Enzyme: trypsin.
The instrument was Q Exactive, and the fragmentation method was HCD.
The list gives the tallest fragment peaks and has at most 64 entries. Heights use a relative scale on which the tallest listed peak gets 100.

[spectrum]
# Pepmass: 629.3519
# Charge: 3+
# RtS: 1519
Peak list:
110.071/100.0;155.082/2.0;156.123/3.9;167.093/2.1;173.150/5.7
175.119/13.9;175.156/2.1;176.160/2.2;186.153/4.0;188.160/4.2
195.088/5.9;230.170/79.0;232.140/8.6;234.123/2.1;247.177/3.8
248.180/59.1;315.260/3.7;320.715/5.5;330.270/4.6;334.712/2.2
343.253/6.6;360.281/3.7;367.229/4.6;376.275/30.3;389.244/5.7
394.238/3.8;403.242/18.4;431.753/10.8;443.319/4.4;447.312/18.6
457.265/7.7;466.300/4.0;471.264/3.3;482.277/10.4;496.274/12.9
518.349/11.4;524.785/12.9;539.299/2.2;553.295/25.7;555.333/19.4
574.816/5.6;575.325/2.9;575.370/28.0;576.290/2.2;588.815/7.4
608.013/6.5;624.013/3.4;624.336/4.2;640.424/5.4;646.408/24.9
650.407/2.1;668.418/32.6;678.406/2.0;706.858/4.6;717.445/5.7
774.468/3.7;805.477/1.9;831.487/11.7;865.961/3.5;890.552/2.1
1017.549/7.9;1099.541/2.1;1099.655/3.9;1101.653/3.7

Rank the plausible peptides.
  (tmt)-LM(ox)ELHGEGGAAGAAK(tmt) [0.90]

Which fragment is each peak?
* 376.275 = y1
* 447.312 = y2
* 518.349 = y3
* 575.370 = y4
* 646.408 = y5
* 717.445 = y6
* 774.468 = y7
* 831.487 = y8
* 1017.549 = y10
* 343.253 = b1
* 555.333 = b3-CH4SO
* 668.418 = b4-CH4SO
* 805.477 = b5-CH4SO
* 576.290 = b9-H2O++
* 315.260 = a1
* 608.013 = parent-CH4SO+++
* 110.071 = immonium H
* 230.170 = tag ion

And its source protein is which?
Small ribosomal subunit protein eS1 (RPS3A, I3JUT9), residues 228 to 242.